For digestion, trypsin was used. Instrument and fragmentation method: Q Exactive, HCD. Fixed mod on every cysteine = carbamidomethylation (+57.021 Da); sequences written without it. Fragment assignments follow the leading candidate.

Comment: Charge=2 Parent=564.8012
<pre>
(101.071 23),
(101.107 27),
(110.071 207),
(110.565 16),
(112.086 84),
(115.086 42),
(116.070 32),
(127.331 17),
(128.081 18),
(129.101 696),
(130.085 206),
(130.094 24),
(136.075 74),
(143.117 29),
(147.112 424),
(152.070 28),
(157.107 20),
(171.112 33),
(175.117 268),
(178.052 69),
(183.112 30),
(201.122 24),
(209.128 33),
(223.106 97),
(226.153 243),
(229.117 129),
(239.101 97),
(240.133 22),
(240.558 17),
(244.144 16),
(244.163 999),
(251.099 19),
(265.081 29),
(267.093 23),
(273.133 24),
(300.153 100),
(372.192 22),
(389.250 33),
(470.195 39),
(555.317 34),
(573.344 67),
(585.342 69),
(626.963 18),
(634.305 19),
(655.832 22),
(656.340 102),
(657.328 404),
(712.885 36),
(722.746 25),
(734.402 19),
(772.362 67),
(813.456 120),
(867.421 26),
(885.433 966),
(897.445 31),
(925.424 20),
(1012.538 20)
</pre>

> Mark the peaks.
y1 +K = 147.112 | y2 +P = 244.163 | b2 +ID = 229.117 | b3 +A = 300.153 | b5 +VR = 555.317 | b8 +NTD = 885.433 | y1-H2O = 129.101 | y1-NH3 = 130.085 | y2-H2O = 226.153 | b8-H2O = 867.421 | a2 = 201.122 | AV-CO internal = 143.117 | AV internal = 171.112 | immonium K = 101.107 | immonium R-NH3 = 112.086

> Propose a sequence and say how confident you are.
- IDAVRNTDPK (confidence 99%)

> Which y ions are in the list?
y1 and y2.